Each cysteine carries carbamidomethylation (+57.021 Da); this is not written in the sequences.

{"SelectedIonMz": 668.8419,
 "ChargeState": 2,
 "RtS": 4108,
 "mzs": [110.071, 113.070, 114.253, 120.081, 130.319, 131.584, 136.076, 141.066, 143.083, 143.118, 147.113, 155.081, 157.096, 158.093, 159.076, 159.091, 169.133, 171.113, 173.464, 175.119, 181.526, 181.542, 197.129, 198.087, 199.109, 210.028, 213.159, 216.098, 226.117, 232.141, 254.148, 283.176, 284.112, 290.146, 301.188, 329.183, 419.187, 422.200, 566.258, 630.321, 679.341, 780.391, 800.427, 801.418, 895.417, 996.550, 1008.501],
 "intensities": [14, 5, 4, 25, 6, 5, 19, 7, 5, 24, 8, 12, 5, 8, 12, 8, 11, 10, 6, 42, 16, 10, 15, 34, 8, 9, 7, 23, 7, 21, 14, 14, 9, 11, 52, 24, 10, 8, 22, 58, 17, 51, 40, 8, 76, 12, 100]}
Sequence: ASGIIDTLFQ[Deamidated]DR [99%]
Mods: deamidation on Q10; Mass error: +1.6 ppm; Share of listed intensity explained: 60%; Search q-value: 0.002; Protein match: Clusterin (Clu, Q06890); Organism: Mus musculus; Observed mass: 1335.669 Da; Order taken from the database: A1-S2
Labelled peaks:
120.08  imm F
141.07  b2-H2O
143.12  int. GI-CO
158.09  y1-NH3
159.08  b2
171.11  int. GI
175.12  y1
198.09  b3-H2O
216.10  b3
290.15  y2
301.19  a4
329.18  b4
419.19  y3
566.26  y4
679.34  y5
780.39  y6
895.42  y7
1008.50  y8

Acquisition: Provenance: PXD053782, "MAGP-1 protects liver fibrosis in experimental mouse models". The sample under study is from Mus musculus. The sample: material: liver extracellular matrix scaffold; genotype: wild type (Mfap2+/+ littermate); treatment: carbon tetrachloride (CCl4) injection; time: 8 weeks of CCl4; extract: decellularized insoluble matrix, in-solution digest. Digestion of the proteins employed trypsin. Mass spectrometer: LTQ Orbitrap Elite. Fragmentation method: HCD.